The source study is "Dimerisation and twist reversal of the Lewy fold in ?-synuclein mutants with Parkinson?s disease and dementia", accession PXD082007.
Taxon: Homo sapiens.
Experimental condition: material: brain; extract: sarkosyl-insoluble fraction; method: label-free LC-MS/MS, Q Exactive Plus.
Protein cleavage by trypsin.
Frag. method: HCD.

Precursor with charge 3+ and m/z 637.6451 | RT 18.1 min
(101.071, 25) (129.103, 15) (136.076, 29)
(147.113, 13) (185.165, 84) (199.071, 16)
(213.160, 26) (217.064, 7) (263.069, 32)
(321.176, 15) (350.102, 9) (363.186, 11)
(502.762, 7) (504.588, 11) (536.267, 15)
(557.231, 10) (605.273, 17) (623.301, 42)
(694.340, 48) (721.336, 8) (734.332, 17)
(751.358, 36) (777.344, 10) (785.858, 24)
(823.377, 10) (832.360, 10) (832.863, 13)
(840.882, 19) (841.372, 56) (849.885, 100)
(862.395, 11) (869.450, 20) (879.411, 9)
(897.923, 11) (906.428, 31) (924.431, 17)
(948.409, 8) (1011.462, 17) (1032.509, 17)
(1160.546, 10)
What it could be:
#1 VLQERENYQQSSQSSK	very high
Modified residues: none
Elemental formula: C78H127N25O31
Explained intensity: 72%
Bonds covered: 11 of 15
Protein match: BBSome complex member BBS7 (BBS7, Q8IWZ6)
Assigned peaks: y1+ at 147.113, y3+ at 321.176, y5+ at 536.267, y6+ at 623.301, y7+ at 751.358, y8+ at 879.411, y12++ at 721.336, y13++ at 785.858, y14++ at 849.885, y15++ at 906.428, b2+ at 213.160, b7+ at 869.450, b8+ at 1032.509, y1-H2O+ at 129.103, y7-NH3+ at 734.332, y8-NH3+ at 862.395, y13-NH3++ at 777.344, y14-H2O++ at 840.882, y14-NH3++ at 841.372, y15-NH3++ at 897.923, a2+ at 185.165, imm. Q at 101.071, imm. Y at 136.076
Likely co-fragmented peptide: M(+15.99)DSTEPAYSEK, charge 2, m/z 637.27; its peaks: b2+ at 263.069, b3+ at 350.102, y3+ at 363.186, y6+ at 694.340, y7+ at 823.377, y8+ at 924.431, y9+ at 1011.462